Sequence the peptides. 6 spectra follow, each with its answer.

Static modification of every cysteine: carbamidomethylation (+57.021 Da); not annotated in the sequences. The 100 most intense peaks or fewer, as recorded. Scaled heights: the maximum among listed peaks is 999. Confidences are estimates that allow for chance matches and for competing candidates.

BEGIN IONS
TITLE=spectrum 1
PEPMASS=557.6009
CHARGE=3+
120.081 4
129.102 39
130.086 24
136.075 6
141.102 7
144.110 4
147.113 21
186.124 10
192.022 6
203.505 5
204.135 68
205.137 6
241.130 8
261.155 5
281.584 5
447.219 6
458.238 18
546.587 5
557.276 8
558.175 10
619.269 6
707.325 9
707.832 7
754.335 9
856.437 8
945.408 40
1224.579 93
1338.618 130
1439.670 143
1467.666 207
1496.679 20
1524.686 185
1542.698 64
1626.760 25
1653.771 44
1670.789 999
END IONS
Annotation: 147.113: y1 | 204.135: y2 | 447.219: y4 | 619.269: y6 | 707.325: y12^2+ | 458.238: b4 | 1224.579: b10 | 1338.618: b11 | 1467.666: b12 | 1524.686: b13 | 129.102: y1-H2O | 130.086: y1-NH3 | 186.124: y2-H2O | 241.130: b2-NH3 | 754.335: b13-NH3^2+ | 1439.670: a12 | 1670.789: prec | 120.081: imm F | 136.075: imm Y | 205.137: y2 isotope | 707.832: y12^2+ isotope
First choice: TRAEQFYRGDNEGK - very likely, 90%

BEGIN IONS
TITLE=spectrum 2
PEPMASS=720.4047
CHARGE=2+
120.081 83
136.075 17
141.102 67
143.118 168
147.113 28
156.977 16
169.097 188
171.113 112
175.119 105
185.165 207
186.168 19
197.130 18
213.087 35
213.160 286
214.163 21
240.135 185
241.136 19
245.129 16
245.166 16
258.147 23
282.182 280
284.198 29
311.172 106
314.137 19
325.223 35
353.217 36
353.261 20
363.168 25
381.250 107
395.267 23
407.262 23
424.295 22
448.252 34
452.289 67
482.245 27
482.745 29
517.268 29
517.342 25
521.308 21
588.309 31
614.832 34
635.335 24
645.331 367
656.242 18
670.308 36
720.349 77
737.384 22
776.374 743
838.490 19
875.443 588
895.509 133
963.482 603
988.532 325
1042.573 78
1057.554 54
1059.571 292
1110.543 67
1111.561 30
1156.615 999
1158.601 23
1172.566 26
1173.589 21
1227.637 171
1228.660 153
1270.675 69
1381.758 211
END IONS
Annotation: 175.119: y1 | 517.268: y5 | 588.309: y6 | 645.331: y7 | 776.374: y8 | 875.443: y9 | 988.532: y10 | 1059.571: y11 | 1156.615: y12 | 1227.637: y13 | 213.160: b2 | 284.198: b3 | 381.250: b4 | 452.289: b5 | 185.165: a2 | 424.295: a5 | 141.102: int. AP-CO | 143.118: int. VA-CO | 169.097: int. AP | 171.113: int. VA | 240.135: int. APA | 282.182: int. PAL | 353.217: int. APAL | 186.168: a2 isotope | 214.163: b2 isotope | 241.136: int. APA isotope
First choice: LVAPALVMGAGIGDR - near certain, 99%

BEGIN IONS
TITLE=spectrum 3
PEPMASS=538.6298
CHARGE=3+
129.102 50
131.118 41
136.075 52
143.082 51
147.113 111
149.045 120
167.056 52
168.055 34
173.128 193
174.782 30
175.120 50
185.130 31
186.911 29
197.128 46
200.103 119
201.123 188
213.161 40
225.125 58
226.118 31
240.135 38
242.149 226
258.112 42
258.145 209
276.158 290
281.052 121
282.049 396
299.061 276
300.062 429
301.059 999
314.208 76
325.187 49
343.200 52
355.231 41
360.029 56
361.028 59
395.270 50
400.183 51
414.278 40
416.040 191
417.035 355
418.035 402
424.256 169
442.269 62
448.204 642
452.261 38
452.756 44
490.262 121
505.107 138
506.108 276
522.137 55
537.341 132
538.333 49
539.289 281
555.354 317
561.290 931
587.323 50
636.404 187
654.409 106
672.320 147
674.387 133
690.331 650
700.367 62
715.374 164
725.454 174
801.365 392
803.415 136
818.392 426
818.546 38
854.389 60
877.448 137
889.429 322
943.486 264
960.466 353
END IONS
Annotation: 147.113: y1 | 276.158: y2 | 448.204: y4 | 561.290: y5 | 690.331: y6 | 818.392: y7 | 889.429: y8 | 960.466: y9 | 242.149: b2 | 343.200: b3 | 442.269: b4 | 555.354: b5 | 654.409: b6 | 725.454: b7 | 129.102: y1-H2O | 258.145: y2-H2O | 672.320: y6-H2O | 801.365: y7-NH3 | 225.125: b2-NH3 | 325.187: b3-H2O | 424.256: b4-H2O | 636.404: b6-H2O | 143.082: int. AA | 173.128: int. TV-CO | 200.103: int. AQ | 201.123: int. TV | 213.161: int. VL | 314.208: int. TVL | 400.183: int. AAQE
First choice: LQTVLVAAQEIGDEK - near certain, 99%

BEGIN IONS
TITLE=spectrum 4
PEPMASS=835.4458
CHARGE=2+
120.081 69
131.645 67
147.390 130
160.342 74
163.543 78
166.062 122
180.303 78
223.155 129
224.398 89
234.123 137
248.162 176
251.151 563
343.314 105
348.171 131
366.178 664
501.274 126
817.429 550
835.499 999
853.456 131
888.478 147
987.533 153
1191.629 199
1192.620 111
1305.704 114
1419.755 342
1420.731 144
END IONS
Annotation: 248.162: y2 | 817.429: y7 | 888.478: y8 | 987.533: y9 | 1191.629: y11 | 1419.755: y13 | 251.151: b2 | 366.178: b3 | 853.456: b8 | 348.171: b3-H2O | 223.155: a2 | 120.081: imm F
First choice: LHDIGFVAPEETITK - near certain, 99%

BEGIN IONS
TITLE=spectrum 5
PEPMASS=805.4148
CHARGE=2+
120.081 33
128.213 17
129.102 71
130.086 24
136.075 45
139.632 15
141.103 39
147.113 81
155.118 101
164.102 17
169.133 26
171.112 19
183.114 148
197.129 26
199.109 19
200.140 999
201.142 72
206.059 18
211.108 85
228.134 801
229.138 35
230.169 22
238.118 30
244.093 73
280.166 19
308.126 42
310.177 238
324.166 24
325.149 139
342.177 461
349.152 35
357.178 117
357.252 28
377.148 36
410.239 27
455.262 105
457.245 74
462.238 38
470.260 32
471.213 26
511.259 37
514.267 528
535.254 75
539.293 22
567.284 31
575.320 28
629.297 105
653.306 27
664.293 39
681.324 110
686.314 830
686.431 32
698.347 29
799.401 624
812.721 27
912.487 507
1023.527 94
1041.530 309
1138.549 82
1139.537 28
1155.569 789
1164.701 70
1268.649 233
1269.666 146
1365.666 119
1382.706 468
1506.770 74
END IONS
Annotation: 147.113: y1 | 310.177: y2 | 457.245: y3 | 514.267: y4 | 629.297: y5 | 686.314: y6 | 799.401: y7 | 912.487: y8 | 1041.530: y9 | 1155.569: y10 | 1268.649: y11 | 1382.706: y12 | 228.134: b2 | 342.177: b3 | 455.262: b4 | 698.347: b6 | 129.102: y1-H2O | 130.086: y1-NH3 | 1023.527: y9-H2O | 1138.549: y10-NH3 | 1365.666: y12-NH3 | 211.108: b2-NH3 | 324.166: b3-H2O | 325.149: b3-NH3 | 681.324: b6-NH3 | 200.140: a2 | 171.112: int. LG | 244.093: int. NE | 357.178: int. LNE | 377.148: int. GDGF | 470.260: int. LNEL | 120.081: imm F | 136.075: imm Y | 201.142: a2 isotope | 229.138: b2 isotope
First choice: NLNLNELLGDGFYK - near certain, 99%

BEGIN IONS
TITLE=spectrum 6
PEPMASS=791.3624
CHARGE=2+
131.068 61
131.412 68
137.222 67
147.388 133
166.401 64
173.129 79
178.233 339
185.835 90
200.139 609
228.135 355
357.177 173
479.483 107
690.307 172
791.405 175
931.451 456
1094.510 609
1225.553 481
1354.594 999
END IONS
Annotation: 690.307: y5 | 931.451: y7 | 1094.510: y8 | 1225.553: y9 | 1354.594: y10 | 228.135: b2 | 357.177: b3 | 200.139: a2
First choice: NIEMYLQEEEQR - very likely, 90%

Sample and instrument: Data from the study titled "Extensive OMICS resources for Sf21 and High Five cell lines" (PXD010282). Species listed for the study: Spodoptera frugiperda and Trichoplusia ni. Cell pellets lysed by sonication in RapiGest, reduced/alkylated, TCA precipitated, LysC/trypsin digested, HLB desalted, offline high-pH RP fractionation into 10 pooled fractions; nanoLC-MS/MS DDA HCD on Orbitrap Fusion Lumos. The peptides come from proteins digested with trypsin. Where isotope peaks gave a fragment's charge, it was converted to its singly charged m/z.